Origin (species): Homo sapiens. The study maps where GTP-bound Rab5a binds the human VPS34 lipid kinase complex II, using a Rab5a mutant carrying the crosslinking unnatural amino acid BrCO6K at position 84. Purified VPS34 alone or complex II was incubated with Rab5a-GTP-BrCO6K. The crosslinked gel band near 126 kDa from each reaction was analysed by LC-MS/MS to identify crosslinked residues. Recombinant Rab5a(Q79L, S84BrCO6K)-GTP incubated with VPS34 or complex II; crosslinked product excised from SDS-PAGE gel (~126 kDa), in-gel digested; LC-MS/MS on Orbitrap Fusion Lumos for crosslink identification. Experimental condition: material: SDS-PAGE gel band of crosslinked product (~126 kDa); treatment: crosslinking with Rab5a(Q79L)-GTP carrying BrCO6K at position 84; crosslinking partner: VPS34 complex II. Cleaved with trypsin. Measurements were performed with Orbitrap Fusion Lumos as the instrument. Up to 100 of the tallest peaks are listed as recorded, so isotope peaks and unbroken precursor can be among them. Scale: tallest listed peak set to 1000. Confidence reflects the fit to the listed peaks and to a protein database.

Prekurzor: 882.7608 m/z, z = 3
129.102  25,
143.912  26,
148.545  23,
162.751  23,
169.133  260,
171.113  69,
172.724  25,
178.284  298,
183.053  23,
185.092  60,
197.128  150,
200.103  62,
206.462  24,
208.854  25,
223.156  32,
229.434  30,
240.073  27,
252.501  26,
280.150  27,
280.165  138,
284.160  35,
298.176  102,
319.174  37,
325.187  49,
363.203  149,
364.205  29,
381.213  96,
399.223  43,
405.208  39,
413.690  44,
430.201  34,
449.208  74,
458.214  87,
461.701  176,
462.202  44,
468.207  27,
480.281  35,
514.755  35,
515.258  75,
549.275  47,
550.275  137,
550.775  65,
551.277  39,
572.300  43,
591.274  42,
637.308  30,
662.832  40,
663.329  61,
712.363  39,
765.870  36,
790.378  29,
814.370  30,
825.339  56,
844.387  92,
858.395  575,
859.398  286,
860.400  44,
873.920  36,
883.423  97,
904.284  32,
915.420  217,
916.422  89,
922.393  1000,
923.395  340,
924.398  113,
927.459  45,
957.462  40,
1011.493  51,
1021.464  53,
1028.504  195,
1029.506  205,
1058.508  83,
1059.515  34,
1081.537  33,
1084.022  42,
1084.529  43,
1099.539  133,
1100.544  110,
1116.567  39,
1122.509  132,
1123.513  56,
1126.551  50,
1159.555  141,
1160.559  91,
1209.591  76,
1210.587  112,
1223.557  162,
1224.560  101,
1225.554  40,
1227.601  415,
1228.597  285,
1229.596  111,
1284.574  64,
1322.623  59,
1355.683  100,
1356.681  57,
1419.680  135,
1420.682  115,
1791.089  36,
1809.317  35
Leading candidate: TPPPSYNSALAQPVTTVPSM(+15.99)GETER (almost certain)
Modifications: oxidation on M20
Chemical formula: C113H180N30O41S
Precursor error: -1.4 ppm
Matched intensity: 75%
From protein: UV radiation resistance-associated gene protein (UVRAG, Q9P2Y5)
Protein positions: 518-542
Species: Homo sapiens
Residues the ladder does not order: T1-S5, Y6-S8, S19-M20, G21-E22, T23-R25
Ion assignments:
- y3, 405.208
- y5, 591.274
- y7, 825.339
- y8, 922.393
- y8^2, 461.701
- y9, 1021.464
- y10, 1122.509
- y11, 1223.557
- y12, 1322.623
- y13, 1419.680
- y20^2, 1084.022
- b8, 844.387
- b9, 915.420
- b10, 1028.504
- b11, 1099.539
- b12, 1227.601
- y8-64, 858.395
- y9-64, 957.462
- y10-64, 1058.508
- y11-64, 1159.555
- y13-64, 1355.683
- b11-18, 1081.537
- b12-18, 1209.591
- a2, 171.113
- internal-PV-28, 169.133
- internal-PS, 185.092
- internal-PV, 197.128
- internal-AQ, 200.103
- internal-PVT-18, 280.165
- internal-VPS, 284.160
- internal-PVT, 298.176
- internal-QPV, 325.187
- internal-PVTT, 399.223
- internal-PSYN, 462.202
- y8-64 M+1, 859.398
- y8-64 M+2, 860.400
- b9 M+1, 916.422
- y8 M+1, 923.395
- y8 M+2, 924.398
- b10 M+1, 1029.506
- y10-64 M+1, 1059.515
- y20^2 M+1, 1084.529
- b11 M+1, 1100.544
- y10 M+1, 1123.513
- y11-64 M+1, 1160.559
- b12-18 M+1, 1210.587
- y11 M+1, 1224.560
- y11 M+2, 1225.554
- b12 M+1, 1228.597
- b12 M+2, 1229.596
- y13-64 M+1, 1356.681
- y13 M+1, 1420.682